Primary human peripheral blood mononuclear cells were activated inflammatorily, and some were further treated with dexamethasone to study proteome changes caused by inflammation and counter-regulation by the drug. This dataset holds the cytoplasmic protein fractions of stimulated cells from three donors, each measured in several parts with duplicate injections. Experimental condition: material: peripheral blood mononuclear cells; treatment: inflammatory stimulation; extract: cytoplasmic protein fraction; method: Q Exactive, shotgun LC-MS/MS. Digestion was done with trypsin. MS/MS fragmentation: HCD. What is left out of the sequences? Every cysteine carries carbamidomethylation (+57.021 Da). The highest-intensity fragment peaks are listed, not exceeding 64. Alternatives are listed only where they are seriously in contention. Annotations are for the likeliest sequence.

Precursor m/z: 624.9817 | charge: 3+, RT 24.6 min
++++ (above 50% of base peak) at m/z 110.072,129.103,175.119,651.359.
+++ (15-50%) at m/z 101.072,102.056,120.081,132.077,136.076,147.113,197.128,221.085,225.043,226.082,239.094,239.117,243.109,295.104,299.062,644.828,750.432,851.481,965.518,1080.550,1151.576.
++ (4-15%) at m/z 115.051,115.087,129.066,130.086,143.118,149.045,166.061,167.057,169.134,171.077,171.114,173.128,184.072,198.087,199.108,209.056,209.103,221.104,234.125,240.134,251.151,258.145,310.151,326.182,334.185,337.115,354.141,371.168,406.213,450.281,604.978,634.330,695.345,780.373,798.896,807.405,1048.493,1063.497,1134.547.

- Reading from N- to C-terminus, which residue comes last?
  R, that is, arginine.

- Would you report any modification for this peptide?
  Yes. Reportable: deamidation on N8.

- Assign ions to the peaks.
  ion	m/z
immonium Q	101.07
immonium H	110.07
immonium F	120.08
y1	175.12
int. HA	209.10
b2-NH3	226.08
b2	243.11
int. THA	310.15
y5^2	326.18
b3-NH3	354.14
b3	371.17
y3	450.28
y5-NH3	634.33
y11^2	644.83
y5	651.36
y12^2	695.35
y6	750.43
y14-NH3^2	807.41
y7	851.48
y8	965.52
y9-NH3	1063.50
y9	1080.55
y10-NH3	1134.55
y10	1151.58

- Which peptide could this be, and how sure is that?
  NQQITHAN(deam)NTVSNFKR (confidence 0.95)

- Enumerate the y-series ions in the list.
  y1, y3, y5, y6, y7, y8, y9, y10, y11 and y12.